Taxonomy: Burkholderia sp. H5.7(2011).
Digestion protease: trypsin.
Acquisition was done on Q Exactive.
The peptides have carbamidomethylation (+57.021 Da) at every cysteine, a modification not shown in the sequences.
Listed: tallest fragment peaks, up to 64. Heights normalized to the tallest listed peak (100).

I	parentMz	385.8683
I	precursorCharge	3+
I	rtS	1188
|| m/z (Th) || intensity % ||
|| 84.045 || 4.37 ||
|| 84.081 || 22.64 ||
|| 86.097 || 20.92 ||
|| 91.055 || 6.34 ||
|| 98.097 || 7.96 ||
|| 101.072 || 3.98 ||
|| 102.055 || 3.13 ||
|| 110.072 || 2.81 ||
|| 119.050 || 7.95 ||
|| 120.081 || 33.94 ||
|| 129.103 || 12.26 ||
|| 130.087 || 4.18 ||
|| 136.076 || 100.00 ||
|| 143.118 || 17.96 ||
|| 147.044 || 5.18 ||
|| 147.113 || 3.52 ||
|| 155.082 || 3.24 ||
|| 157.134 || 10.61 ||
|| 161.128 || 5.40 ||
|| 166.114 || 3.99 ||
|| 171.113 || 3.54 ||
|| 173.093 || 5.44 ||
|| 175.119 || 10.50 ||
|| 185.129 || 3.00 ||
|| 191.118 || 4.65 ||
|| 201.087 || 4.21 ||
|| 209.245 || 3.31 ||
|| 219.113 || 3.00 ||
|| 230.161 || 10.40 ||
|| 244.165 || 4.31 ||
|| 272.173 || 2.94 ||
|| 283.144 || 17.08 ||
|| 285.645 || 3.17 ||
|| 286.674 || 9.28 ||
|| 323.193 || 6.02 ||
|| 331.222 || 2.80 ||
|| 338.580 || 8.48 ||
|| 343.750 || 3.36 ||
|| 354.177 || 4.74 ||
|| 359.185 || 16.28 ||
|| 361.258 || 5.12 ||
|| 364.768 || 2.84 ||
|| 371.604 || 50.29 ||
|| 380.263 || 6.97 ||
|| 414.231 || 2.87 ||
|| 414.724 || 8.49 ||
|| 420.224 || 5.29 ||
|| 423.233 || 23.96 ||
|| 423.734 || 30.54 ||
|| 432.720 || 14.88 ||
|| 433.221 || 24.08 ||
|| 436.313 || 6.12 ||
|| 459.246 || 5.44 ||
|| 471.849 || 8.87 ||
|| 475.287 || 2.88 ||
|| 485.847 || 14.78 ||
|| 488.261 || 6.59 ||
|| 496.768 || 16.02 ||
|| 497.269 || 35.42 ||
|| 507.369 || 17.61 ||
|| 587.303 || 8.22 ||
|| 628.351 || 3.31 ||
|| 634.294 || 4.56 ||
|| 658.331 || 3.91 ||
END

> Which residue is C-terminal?
Lysine, symbol K.

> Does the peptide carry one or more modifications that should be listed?
No, there is none to report.

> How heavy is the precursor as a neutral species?
1154.583 Da, calculated as (m/z − 1.00728) × 3.

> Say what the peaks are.
y1 (147.113), y3^2 (230.161), y5^2 (323.193), y7^2 (423.233), y8^2 (496.768), y1-18 (129.103), y1-17 (130.087), y5-17 (628.351), y7-18^2 (414.231), y7-17^2 (414.724), a2 (283.144), immonium E-18 (84.045), immonium K-17 (84.081), immonium E (102.055), immonium F (120.081), immonium Y (136.076)

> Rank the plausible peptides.
YFAEADRRK
How sure: 99%

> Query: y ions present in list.
y1, y3, y5, y7 and y8.

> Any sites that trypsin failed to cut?
Cleavage did not occur after R7 and R8; the total is 2.

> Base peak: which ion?
Peak m/z 136.076 -> immonium Y: the immonium ion of tyrosine.

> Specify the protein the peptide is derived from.
Small ribosomal subunit protein uS4 (rpsD, A0A095ES79, Burkholderia cepacia), residues 76 to 84 (other genes whose proteins hold it: 1).